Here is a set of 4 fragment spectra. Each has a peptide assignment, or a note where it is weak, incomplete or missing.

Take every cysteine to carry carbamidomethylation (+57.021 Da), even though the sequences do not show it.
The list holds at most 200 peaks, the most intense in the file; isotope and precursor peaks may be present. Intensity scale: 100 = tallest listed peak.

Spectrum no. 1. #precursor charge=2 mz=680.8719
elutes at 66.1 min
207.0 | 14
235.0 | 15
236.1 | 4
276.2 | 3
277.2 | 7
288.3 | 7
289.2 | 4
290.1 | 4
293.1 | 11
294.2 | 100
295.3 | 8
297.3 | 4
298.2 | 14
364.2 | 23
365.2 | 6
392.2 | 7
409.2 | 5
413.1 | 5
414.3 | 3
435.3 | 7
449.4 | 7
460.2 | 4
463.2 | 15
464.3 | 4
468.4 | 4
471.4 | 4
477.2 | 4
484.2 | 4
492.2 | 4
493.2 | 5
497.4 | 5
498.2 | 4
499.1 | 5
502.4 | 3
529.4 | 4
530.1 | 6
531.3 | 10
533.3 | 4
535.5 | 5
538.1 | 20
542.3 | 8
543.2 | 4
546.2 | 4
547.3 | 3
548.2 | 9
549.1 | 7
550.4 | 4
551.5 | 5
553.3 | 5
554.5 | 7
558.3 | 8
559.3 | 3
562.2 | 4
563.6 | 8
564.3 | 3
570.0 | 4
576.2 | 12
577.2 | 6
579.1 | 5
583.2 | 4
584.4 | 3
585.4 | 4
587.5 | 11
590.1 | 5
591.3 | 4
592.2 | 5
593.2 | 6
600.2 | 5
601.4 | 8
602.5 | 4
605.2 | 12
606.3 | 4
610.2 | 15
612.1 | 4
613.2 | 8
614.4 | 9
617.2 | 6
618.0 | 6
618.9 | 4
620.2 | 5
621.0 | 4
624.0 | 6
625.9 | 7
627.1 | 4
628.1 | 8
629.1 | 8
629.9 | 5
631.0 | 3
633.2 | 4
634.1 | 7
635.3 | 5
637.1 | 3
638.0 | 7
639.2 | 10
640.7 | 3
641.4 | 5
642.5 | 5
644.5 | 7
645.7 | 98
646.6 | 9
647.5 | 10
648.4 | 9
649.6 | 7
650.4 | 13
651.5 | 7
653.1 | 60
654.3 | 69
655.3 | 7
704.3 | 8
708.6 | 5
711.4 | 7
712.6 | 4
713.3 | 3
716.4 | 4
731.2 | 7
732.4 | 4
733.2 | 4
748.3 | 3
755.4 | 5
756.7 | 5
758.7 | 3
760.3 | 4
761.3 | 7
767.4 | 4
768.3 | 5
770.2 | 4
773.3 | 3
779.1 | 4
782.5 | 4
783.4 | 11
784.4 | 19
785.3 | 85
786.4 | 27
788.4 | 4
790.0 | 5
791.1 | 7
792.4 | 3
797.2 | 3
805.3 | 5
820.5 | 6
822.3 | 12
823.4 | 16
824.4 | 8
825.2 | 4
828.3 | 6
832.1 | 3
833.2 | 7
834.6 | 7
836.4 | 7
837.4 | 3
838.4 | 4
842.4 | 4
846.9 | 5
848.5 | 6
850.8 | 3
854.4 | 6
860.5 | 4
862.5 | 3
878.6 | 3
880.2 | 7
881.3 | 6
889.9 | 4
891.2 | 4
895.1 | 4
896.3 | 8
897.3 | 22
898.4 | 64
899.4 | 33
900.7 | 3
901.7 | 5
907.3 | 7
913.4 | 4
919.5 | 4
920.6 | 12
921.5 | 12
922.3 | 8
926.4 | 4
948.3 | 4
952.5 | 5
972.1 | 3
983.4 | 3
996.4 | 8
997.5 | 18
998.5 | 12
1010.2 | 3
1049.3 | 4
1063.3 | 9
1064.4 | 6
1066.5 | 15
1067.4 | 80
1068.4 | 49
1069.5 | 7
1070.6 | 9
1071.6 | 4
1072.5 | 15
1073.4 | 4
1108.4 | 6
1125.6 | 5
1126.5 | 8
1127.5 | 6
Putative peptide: AYEVLK(+4.03)DEDLR(+6.02)
Probability: 99%
Modifications: a SILAC label on K6 and a heavy SILAC label on R11 | Monoisotopic mass: 1359.7279 Da | Protein match: DnaJ homolog subfamily C member 10 (DNAJC10, Q8IXB1) | Position in protein: 83-93 | Neutral mass: 1359.729 Da | Stretches of unproven order: L10-R11
Fragment matches: y2 +LR(+6.02) (294.2); y3 +D (409.2); y4 +E (538.1); y5 +D (653.1); y6 +K(+4.03) (785.3); y7 +L (898.4); y8 +V (997.5); y10 2+ +YE (645.7); b2 +AY (235.0); b3 +E (364.2); b4 +V (463.2); b5 +L (576.2); b7 +K(+4.03)D (823.4); b8 +E (952.5); b9 +D (1067.4); a2 (207.0); b3 isotope (365.2); b4 isotope (464.3); b5 isotope (577.2); y6 isotope (786.4); b7 isotope (824.4); y7 isotope (899.4); y8 isotope (998.5); b9 isotope (1068.4)

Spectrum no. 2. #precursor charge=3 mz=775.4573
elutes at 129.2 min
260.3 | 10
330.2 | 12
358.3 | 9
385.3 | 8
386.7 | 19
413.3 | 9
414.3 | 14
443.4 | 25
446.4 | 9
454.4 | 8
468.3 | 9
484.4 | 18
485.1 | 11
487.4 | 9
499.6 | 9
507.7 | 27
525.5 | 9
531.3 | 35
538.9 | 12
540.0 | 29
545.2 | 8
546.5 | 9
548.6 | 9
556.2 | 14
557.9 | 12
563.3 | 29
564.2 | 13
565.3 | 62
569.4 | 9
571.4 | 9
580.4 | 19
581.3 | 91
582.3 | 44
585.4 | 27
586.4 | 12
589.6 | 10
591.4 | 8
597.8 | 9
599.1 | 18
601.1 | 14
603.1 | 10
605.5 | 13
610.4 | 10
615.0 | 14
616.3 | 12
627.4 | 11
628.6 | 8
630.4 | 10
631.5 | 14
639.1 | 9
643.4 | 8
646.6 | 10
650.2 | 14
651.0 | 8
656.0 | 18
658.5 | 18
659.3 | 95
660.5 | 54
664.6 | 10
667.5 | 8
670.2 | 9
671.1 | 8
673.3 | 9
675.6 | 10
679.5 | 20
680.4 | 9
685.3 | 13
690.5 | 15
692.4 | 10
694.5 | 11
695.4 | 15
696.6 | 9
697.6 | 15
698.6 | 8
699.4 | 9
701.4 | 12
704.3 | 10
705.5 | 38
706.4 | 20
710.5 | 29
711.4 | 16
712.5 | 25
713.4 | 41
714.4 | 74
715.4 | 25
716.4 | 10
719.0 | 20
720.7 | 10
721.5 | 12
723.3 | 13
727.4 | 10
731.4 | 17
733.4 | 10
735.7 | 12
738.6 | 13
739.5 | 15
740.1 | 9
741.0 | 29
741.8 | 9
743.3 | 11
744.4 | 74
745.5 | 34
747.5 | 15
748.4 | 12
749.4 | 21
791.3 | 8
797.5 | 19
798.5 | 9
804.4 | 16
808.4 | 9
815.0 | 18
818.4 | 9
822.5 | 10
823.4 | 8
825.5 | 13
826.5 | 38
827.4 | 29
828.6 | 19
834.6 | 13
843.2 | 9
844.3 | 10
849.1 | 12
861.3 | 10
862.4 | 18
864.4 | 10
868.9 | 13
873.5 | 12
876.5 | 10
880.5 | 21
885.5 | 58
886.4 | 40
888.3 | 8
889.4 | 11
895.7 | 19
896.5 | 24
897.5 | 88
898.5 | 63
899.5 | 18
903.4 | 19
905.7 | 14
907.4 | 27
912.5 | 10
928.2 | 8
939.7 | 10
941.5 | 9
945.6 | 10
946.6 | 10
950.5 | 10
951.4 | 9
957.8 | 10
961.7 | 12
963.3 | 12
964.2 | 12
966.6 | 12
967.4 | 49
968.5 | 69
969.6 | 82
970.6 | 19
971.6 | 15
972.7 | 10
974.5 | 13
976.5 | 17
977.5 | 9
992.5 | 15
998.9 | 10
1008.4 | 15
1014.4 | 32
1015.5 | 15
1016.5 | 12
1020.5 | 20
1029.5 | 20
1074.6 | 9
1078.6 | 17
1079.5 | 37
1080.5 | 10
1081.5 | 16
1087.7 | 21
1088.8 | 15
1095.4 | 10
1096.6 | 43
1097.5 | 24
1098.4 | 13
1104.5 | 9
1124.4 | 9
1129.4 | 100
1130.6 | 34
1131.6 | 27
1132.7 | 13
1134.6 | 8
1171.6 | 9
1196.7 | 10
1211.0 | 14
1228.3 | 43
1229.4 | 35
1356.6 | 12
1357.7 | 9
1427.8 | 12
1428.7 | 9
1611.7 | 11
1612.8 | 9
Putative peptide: R(+6.02)PEAAQLLEDVQAALK(+4.03)PFSVK(+4.03)
Probability: 99%
Modifications: a heavy SILAC label on R1, a SILAC label on K16 and a SILAC label on K21 | Monoisotopic mass: 2323.3447 Da | Protein match: Cysteine--tRNA ligase, cytoplasmic (CARS1, P49589) | Position in protein: 119-139 | Neutral mass: 2323.350 Da | Stretches of unproven order: P2-A5, P17-V20
Fragment matches: y5 (581.3); y6 +K(+4.03) (713.4); y7 +L (826.5); y8 +A (897.5); y10 +QA (1096.6); y12 2+ +DV (656.0); y20 2+ (1081.5); b5 (531.3); b6 +Q (659.3); b8 +LL (885.5); b9 +E (1014.4); b10 +D (1129.4); b10 2+ (565.3); b12 +VQ (1356.6); b13 2+ +A (714.4); b20 2+ (1087.7); y5-H2O (563.3); y6-H2O (695.4); y9-H2O (950.5); b13-H2O 2+ (705.5); y9 or y18 2+ (968.5); y5-H2O isotope (564.2); y5 isotope (582.3); b6 isotope (660.5); b8 isotope (886.4); y8 isotope (898.5); b9 isotope (1015.5); y10 isotope (1097.5); b10 isotope (1130.6); b12 isotope (1357.7)

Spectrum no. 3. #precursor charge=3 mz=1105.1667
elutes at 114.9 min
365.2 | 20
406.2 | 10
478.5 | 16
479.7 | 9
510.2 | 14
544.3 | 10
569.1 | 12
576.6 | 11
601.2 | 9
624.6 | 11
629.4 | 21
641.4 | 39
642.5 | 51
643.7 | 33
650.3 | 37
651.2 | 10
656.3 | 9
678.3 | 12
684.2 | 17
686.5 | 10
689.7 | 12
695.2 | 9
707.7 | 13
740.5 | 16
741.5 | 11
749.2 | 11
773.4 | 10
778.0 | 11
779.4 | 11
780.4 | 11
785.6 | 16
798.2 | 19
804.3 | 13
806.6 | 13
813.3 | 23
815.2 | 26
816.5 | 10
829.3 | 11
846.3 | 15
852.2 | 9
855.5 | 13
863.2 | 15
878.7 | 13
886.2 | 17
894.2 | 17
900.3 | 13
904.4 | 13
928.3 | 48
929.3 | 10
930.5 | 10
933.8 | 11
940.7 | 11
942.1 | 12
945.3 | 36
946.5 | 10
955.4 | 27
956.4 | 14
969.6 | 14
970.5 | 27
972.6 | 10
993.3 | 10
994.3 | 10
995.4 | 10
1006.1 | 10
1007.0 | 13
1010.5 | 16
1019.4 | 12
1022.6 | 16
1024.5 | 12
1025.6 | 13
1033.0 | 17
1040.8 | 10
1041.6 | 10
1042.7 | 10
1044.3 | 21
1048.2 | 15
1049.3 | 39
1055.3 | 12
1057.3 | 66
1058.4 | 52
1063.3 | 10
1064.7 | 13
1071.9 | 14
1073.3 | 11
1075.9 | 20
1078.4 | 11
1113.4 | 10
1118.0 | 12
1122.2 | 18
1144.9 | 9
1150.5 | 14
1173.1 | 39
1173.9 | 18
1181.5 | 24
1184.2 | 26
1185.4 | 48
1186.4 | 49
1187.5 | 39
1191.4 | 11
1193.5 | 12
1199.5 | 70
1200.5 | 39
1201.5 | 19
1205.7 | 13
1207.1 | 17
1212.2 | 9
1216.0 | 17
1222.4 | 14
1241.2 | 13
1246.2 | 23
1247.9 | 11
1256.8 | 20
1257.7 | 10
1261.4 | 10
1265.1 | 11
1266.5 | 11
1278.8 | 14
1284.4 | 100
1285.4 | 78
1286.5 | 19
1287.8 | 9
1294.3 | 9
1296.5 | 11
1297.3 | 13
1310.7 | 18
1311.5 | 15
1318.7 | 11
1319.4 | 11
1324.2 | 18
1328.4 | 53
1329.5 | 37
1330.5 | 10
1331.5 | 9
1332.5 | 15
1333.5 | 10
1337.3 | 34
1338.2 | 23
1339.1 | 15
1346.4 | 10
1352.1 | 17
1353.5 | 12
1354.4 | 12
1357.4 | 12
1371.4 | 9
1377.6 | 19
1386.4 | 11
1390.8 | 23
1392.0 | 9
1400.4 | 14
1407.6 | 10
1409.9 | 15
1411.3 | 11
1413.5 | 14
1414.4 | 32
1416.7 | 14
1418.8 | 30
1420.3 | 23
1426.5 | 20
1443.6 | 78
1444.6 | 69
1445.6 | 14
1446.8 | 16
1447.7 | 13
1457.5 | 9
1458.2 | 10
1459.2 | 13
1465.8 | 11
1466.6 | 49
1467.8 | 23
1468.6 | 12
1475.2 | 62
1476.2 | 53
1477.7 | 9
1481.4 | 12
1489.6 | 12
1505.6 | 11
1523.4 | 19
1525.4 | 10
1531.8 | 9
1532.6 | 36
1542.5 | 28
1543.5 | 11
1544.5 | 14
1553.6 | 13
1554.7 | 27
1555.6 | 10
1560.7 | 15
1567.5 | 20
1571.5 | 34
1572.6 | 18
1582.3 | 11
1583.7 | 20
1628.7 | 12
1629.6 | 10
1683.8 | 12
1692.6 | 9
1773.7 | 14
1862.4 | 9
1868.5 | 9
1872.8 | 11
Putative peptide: R(+6.02)QDEDYDEQVEESLQDEDDNDVYILTK(+4.03)
Probability: 99%
Modifications: a heavy SILAC label on R1 and a SILAC label on K27 | Monoisotopic mass: 3312.4675 Da | Protein match: Importin-5 (IPO5, O00410) | Position in protein: 815-841 | Neutral mass: 3312.478 Da | Stretches of unproven order: R1-D3, E4-D5, Y23-I24
Fragment matches: y3 +LTK(+4.03) (365.2); y5 +YI (641.4); y6 +V (740.5); y7 +D (855.5); y8 +N (969.6); y10 +DD (1199.5); y11 +E (1328.4); y12 +D (1443.6); y13 +Q (1571.5); y20 2+ (1193.5); y22 2+ +YD (1332.5); b3 +R(+6.02)QD (406.2); b5 +ED (650.3); b6 +Y (813.3); b7 +D (928.3); b8 +E (1057.3); b9 +Q (1185.4); b10 +V (1284.4); b11 +E (1413.5); b12 +E (1542.5); b13 2+ +S (815.2); b16 2+ +LQD (993.3); b19 2+ +EDD (1173.1); b22 2+ +NDV (1337.3); b24 2+ +YI (1475.2); b25 2+ +L (1531.8); b26 2+ +T (1582.3); b5 isotope (651.2); b7 isotope (929.3); b8 isotope (1058.4); y10 isotope (1200.5); b10 isotope (1285.4); y11 isotope (1329.5); y12 isotope (1444.6); b12 isotope (1543.5); y13 isotope (1572.6)

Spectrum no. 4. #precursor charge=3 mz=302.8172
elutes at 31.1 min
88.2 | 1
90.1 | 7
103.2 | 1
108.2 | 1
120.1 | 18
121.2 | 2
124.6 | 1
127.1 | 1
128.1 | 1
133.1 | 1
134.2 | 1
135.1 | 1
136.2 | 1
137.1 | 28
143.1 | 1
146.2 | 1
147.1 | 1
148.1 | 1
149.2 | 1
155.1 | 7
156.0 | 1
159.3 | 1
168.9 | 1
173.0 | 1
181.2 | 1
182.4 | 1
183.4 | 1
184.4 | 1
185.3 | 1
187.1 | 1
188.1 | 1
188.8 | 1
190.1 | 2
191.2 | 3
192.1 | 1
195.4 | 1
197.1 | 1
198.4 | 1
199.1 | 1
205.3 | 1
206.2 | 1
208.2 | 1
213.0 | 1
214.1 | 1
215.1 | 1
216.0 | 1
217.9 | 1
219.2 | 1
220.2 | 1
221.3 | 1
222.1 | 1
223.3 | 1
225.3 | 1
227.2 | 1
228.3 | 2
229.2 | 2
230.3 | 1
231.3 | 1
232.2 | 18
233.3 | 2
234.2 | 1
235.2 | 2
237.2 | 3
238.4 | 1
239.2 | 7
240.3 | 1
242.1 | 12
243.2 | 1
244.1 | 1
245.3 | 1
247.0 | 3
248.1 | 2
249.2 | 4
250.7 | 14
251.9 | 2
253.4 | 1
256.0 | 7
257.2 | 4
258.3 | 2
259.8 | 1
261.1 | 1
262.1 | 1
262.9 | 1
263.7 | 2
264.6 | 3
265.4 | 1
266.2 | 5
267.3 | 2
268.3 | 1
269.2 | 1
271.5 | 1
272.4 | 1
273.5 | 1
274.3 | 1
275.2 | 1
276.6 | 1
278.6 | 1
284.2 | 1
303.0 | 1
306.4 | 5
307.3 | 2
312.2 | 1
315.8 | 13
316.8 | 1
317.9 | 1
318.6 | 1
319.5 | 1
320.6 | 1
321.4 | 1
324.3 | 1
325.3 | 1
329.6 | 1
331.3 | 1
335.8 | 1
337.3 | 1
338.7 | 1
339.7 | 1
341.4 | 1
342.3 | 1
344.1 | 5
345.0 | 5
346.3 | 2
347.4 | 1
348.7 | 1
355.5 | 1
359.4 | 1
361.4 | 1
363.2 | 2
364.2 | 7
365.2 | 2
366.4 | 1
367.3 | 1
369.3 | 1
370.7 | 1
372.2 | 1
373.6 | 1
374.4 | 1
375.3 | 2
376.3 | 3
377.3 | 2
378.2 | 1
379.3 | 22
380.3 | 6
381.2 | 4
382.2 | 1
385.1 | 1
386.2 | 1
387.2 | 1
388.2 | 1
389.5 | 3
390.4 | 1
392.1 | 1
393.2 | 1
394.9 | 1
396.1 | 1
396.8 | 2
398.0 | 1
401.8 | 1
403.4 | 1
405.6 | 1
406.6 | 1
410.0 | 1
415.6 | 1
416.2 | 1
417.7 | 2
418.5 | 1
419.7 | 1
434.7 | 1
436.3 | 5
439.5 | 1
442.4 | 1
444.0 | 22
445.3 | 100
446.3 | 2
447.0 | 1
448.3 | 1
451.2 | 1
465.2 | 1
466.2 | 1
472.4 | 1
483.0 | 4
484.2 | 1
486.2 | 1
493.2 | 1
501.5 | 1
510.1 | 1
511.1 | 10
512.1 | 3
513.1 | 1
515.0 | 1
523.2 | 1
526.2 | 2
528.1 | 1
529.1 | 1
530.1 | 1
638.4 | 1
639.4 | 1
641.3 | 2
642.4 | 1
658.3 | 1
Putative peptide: not identified
Neutral mass: 905.430 Da

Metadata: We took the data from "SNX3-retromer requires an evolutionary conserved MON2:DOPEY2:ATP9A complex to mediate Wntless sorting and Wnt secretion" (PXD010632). Sample from Homo sapiens. The study identifies interaction partners of the retromer-associated sorting nexin SNX3 in human cells to understand how SNX3-retromer sorts the Wnt chaperone Wntless. GFP, GFP-SNX3 and GFP-SNX12 expressing RPE-1 cells were SILAC-labelled, immunoisolated with GFP traps, pooled and analysed together in one multiplexed LC-MS/MS dataset. Protease: trypsin. MS2 spectra: CID, acquired on LTQ Orbitrap Velos. Expect fragment mass errors of up to 0.5 m/z.